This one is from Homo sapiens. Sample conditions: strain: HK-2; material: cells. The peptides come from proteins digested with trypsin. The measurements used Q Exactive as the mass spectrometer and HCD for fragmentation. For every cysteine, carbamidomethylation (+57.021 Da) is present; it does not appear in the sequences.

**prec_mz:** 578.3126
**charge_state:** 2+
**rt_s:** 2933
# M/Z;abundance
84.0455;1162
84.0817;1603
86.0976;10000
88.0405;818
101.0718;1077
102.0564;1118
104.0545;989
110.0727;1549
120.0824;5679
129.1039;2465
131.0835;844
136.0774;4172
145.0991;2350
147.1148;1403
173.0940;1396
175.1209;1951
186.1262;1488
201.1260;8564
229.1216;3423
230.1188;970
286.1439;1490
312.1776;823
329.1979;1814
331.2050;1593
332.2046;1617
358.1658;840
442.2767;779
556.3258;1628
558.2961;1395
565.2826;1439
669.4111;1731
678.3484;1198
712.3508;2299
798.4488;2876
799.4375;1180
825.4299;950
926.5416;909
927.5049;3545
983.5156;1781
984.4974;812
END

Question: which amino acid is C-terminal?
Arginine (R)

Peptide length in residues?
10 amino acid residues.

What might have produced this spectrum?
DLEELNLGPR, 99%

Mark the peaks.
{"84.05": "Imm-E-H2O", "86.10": "Imm-L/I", "88.04": "a1", "102.06": "Imm-E", "175.12": "y1", "201.13": "a2", "229.12": "b2", "329.20": "y3", "358.17": "b3", "442.28": "y4", "556.33": "y5", "669.41": "y6", "798.45": "y7", "927.50": "y8"}

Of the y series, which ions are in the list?
y1, y3, y4, y5, y6, y7 and y8.

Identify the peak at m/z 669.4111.
It is y6 at m/z 669.4111: the last 6 residues (LNLGPR), charge 1+.

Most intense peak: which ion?
Ion Imm-L/I is the peak at m/z 86.0976: the immonium ion of leucine or isoleucine.